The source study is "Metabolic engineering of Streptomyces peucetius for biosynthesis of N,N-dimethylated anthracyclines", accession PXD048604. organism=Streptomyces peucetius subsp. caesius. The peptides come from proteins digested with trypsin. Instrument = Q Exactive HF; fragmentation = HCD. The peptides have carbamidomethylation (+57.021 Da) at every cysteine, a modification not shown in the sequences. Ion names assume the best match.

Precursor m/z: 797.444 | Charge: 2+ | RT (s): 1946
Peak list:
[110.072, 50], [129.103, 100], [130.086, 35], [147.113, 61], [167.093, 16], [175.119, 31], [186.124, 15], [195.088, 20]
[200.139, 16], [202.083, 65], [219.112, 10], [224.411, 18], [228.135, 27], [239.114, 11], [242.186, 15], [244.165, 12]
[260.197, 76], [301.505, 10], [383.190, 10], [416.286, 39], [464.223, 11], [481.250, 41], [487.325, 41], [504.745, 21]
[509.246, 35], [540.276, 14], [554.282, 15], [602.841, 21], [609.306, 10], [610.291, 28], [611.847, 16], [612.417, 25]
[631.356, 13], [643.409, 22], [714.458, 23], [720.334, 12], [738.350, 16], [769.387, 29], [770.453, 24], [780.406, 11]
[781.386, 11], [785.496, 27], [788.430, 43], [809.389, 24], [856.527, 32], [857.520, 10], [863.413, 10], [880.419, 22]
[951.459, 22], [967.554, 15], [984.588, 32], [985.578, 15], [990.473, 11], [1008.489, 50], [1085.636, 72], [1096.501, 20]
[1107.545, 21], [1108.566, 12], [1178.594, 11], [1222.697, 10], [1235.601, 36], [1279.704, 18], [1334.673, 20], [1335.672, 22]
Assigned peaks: 147.11 y1 +K, 260.20 y2 +I, 416.29 y4 +GV, 487.33 y5 +A, 643.41 y7 +GV, 714.46 y8 +A, 785.50 y9 +A, 856.53 y10 +A, 984.59 y11 +Q, 1085.64 y12 +T, 1222.70 y13 +H, 611.85 y13++, 1279.70 y14 +G, 202.08 b2 +SN, 509.25 b5 +IGH, 610.29 b6 +T, 738.35 b7 +Q, 809.39 b8 +A, 880.42 b9 +A, 951.46 b10 +A, 1008.49 b11 +G, 504.75 b11++, 1107.55 b12 +V, 554.28 b12++, 1178.59 b13 +A, 1235.60 b14 +G, 1334.67 b15 +V, 129.10 y1-H2O, 130.09 y1-NH3, 242.19 y2-H2O, 967.55 y11-NH3, 602.84 y13-H2O++, 631.36 y14-H2O++, 720.33 b7-H2O, 863.41 b9-NH3, 990.47 b11-H2O, 609.31 b14-H2O++, 481.25 a5, 788.43 p-H2O++, 167.09 int(GH-CO), 195.09 int(GH), 200.14 int(NI-CO), 228.14 int(NI), 239.11 int(HT), 110.07 imm(H), 1335.67 b15 iso1
Possible peptides: {"SNIGHTQAAAGVAGVIK": "99%"}
Modified residues: none
Formula: C68H116N22O22
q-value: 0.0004
Species: Streptomyces peucetius